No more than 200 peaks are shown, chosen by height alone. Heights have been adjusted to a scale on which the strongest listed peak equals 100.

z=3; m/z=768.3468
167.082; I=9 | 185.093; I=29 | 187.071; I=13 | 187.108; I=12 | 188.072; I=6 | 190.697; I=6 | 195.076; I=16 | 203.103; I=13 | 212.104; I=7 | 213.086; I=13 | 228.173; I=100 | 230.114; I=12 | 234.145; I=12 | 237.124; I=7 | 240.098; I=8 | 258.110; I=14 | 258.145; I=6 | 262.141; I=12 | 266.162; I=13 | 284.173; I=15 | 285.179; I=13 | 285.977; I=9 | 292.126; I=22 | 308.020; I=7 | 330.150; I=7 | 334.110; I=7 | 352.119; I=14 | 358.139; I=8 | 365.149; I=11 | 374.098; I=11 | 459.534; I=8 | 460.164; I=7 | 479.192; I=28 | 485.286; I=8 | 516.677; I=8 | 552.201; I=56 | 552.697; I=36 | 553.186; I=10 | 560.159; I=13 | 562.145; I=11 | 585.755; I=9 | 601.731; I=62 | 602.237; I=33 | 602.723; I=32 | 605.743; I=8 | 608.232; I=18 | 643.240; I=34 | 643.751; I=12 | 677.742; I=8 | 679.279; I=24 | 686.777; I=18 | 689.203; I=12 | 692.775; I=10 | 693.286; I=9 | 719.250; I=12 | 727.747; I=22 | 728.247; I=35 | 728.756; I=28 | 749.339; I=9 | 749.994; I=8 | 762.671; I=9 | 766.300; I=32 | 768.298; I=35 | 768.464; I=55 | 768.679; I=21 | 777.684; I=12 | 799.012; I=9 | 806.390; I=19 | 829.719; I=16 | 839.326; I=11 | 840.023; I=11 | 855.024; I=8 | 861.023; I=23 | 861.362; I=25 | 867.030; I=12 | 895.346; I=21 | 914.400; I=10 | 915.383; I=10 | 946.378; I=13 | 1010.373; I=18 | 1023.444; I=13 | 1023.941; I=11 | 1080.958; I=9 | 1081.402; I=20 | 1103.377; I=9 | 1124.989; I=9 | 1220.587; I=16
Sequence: K(+58.01)ANDESNEHSDVIDSQELSK, 40%; or something else, 60%
Peak labels: y2+ 234.145, b2+ 258.145, b11++ 643.240, b12++ 692.775, b13++ 749.339, precursor-NH3+++ 762.671, y7+ 806.390, b16++ 914.400, b8+ 946.378, y18++ 1023.444, y18++ iso1 1023.941, y11+ 1220.587

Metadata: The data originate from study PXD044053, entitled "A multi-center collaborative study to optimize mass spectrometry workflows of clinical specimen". Biological source: Homo sapiens. Proteolysis was carried out with trypsin. Fragmentation was carried out by HCD.